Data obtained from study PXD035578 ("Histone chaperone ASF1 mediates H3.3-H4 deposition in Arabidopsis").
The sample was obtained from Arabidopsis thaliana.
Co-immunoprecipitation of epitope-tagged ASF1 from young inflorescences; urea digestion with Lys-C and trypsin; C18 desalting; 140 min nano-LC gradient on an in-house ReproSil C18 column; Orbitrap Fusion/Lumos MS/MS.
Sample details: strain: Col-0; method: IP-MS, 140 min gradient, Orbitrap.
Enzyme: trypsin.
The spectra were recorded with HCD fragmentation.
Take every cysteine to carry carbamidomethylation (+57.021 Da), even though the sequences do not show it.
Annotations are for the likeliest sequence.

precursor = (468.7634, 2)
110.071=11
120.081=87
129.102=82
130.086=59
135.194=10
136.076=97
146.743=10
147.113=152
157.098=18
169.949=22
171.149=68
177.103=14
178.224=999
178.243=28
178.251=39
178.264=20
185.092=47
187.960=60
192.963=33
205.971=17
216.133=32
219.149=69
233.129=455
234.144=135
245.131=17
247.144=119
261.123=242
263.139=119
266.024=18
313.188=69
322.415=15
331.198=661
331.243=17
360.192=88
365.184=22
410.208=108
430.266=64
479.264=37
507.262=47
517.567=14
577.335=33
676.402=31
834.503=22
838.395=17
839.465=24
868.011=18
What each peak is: 147.113 is y1 +K; 234.144 is y2 +S; 331.198 is y3 +P; 430.266 is y4 +V; 577.335 is y5 +F; 676.402 is y6 +V; 839.465 is y7 +Y; 261.123 is b2 +PY; 360.192 is b3 +V; 507.262 is b4 +F; 129.102 is y1-H2O; 130.086 is y1-NH3; 216.133 is y2-H2O; 313.188 is y3-H2O; 233.129 is a2; 479.264 is a4; 157.098 is PS-CO internal; 185.092 is PS internal; 219.149 is VF-CO internal; 247.144 is VF internal; 263.139 is YV internal; 410.208 is YVF internal; 120.081 is imm F; 136.076 is imm Y
Interpretation: PYVFVPSK
How sure: 99%
Precursor mass error: +0.6 ppm
Bond coverage: 7 of 7
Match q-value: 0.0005
Precursor neutral mass: 935.512 Da
Cleavage: one end was not made by the enzyme
Order taken from the database: none